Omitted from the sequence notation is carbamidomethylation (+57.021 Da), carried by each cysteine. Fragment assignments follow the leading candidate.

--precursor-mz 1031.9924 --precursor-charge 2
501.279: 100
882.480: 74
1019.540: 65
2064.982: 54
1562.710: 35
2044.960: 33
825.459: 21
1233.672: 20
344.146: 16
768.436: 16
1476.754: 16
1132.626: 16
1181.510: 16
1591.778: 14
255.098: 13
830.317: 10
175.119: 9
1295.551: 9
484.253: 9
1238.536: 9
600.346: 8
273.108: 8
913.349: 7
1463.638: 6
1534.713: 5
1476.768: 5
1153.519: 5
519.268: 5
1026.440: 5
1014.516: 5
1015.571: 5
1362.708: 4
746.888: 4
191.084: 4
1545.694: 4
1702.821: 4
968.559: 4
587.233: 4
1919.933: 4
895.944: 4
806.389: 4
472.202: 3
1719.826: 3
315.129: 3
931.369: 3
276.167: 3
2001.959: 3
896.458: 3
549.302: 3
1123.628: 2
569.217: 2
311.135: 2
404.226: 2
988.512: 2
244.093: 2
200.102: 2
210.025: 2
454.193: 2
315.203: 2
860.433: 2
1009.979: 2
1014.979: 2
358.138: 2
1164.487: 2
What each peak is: 175.119 [y1 +R], 276.167 [y2 +T], 404.226 [y3 +Q], 501.279 [y4 +P], 600.346 [y5 +V], 768.436 [y7 +PA], 825.459 [y8 +G], 882.480 [y9 +G], 1019.540 [y10 +H], 1132.626 [y11 +L], 1233.672 [y12 +T], 1362.708 [y13 +E], 1476.754 [y14 +N], 1591.778 [y15 +D], 860.433 [y16(2+) +Q], 895.944 [y17(2+) +A], 1919.933 [y18 +E], 273.108 [b2 +[+42.0106]-TE], 344.146 [b3 +A], 472.202 [b4 +Q], 587.233 [b5 +D], 830.317 [b7 +NE], 931.369 [b8 +T], 1181.510 [b10 +LH], 1238.536 [b11 +G], 1295.551 [b12 +G], 1463.638 [b14 +PA], 1562.710 [b15 +V], 484.253 [y4-NH3], 1702.821 [y16-NH3], 255.098 [b2-H2O], 454.193 [b4-H2O], 569.217 [b5-H2O], 913.349 [b8-H2O], 1026.440 [b9-H2O], 1164.487 [b10-NH3], 1545.694 [b15-NH3], 1153.519 [a10], 1534.713 [a15], 200.102 [int AQ], 244.093 [int QD], 315.129 [int AQD], 358.138 [int QDN]
Possible sequences: {"[+42.0106]-TEAQDNETLHGGPAVPQTR": "99%"}
Chemical formula: C85H135N27O33
Monoisotopic mass: 2061.9716 Da
Mass error: -0.6 ppm
Cleavages seen: 17 of 18
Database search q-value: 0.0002
Protein match: Arginine repressor (argR, A0ABY3ZCD3)
Position in protein: 2-20
Organism: Streptomyces rimosus

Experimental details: This one is from Streptomyces rimosus subsp. rimosus. Sample details: material: cells. Digested with trypsin. Measurements were performed with Q Exactive HF as the instrument. Charge deconvolution was applied to those fragments whose charge was readable.